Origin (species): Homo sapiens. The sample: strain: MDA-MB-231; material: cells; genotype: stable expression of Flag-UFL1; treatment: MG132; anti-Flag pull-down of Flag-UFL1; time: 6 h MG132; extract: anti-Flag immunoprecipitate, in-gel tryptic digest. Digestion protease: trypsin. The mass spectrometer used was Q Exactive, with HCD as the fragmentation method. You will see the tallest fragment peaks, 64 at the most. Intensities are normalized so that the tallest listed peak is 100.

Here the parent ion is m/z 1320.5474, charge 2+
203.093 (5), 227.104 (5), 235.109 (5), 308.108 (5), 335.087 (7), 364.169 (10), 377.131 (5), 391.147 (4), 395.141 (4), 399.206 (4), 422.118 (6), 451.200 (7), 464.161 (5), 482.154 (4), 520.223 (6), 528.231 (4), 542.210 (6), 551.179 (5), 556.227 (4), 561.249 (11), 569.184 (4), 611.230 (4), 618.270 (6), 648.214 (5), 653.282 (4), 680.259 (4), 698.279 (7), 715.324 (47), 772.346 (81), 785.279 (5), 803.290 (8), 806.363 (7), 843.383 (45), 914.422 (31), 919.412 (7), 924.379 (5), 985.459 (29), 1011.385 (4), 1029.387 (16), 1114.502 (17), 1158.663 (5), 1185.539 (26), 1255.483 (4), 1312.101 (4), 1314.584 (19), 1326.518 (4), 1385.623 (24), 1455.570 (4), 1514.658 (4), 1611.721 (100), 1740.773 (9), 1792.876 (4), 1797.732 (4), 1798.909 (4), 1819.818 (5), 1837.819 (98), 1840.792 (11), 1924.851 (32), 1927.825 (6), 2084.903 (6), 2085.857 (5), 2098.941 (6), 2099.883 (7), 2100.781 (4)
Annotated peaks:
227.104,int PE
235.109,b2+
335.087,int C[+71.0371]C[+57.0215]
364.169,b3-H2O+
422.118,int C[+71.0371]C[+57.0215]S
482.154,int FC[+71.0371]C[+57.0215]
528.231,a4+
556.227,b4+
561.249,y4+
618.270,y5+
653.282,int PEPEAE
715.324,y6+
772.346,y7+
785.279,b6-H2O+
803.290,b6+
806.363,y16++
843.383,y8+
914.422,y9+
919.412,y18++
985.459,y10+
1011.385,b8-H2O+
1029.387,b8+
1114.502,y11+
1185.539,y12+
1255.483,b10+
1314.584,y13+
1326.518,b11+
1385.623,y14+
1455.570,b12+
1514.658,y15+
1611.721,y16+
1740.773,y17+
1797.732,b16+
1819.818,y18-H2O+
1837.819,y18+
1924.851,y19+
Suggested sequence: FSFC[+71.0371]C[+57.0215]SPEPEAEAEAAAGPGPC[+57.0215]ER [likely]
Precursor neutral mass: 2639.080 Da